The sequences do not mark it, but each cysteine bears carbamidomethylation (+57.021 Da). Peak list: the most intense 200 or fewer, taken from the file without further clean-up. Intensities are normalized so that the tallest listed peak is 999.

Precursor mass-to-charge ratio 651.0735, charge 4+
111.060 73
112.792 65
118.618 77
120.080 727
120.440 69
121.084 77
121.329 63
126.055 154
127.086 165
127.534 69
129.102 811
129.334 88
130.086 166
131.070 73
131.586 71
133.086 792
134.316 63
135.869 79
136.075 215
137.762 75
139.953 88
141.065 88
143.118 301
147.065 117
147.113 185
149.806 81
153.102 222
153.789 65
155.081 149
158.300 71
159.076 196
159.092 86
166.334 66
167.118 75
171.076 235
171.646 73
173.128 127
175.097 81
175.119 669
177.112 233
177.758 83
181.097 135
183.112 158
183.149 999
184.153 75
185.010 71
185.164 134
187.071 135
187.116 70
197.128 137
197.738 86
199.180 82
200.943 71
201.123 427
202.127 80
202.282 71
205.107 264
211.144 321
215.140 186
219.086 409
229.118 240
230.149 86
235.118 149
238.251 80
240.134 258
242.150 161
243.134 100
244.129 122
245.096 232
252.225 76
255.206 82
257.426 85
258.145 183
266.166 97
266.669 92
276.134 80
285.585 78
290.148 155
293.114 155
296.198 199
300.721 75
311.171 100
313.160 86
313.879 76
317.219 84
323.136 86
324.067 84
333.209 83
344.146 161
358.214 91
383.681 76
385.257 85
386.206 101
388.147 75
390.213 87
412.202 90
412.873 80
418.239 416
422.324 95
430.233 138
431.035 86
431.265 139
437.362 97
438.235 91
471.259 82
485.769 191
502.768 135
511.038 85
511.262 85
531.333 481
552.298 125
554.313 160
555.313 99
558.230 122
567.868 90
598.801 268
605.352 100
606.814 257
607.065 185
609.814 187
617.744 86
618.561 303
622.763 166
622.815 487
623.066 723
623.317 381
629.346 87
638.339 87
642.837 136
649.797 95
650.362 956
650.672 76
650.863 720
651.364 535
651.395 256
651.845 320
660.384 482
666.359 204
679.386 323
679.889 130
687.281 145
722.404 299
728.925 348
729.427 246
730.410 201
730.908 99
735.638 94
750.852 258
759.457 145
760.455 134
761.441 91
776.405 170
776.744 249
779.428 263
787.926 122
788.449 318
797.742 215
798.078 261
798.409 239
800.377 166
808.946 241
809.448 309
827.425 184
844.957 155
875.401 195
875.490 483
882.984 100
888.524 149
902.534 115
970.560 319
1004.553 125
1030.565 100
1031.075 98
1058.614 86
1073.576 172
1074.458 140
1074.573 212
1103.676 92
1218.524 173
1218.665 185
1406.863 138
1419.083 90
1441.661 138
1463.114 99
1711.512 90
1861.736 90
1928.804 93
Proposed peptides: {"LPPM(ox)SEELNDKIDDLSQEIKDR": 0.90}
Modified residues: oxidation on M4
Monoisotopic mass: 2600.2640 Da
Mass error: +0.4 ppm
Intensity explained: 11%
Bond coverage: 7 of 21
From protein: Laminin subunit alpha-2 (LAMA2, P24043)
Precursor neutral mass: 2600.265 Da
Order not fixed by the main ion series: L1-P2, P3-D13, D14-L15, S16-E18
Peak assignments: {"175.119": "y1", "183.149": "a2", "184.153": "a2 isotope", "211.144": "b2", "266.166": "y4++", "290.148": "y2", "386.206": "y6-NH3++", "418.239": "y3", "438.235": "y7++", "485.769": "y8-H2O++", "531.333": "y4", "552.298": "y9++"}

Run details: The sample under study is from Homo sapiens. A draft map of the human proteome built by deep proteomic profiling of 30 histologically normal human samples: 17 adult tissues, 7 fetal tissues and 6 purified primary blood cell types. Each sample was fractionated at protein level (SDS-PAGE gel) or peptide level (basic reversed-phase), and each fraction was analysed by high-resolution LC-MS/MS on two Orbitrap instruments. Recorded for this sample: clinical group: histologically normal; time: adult; material: urinary bladder; extract: SDS-PAGE gel protein fractionation; method: gel fractionation, LTQ Orbitrap Elite; fraction: 04. Digestion of the proteins employed trypsin. Ion dissociation was performed by HCD.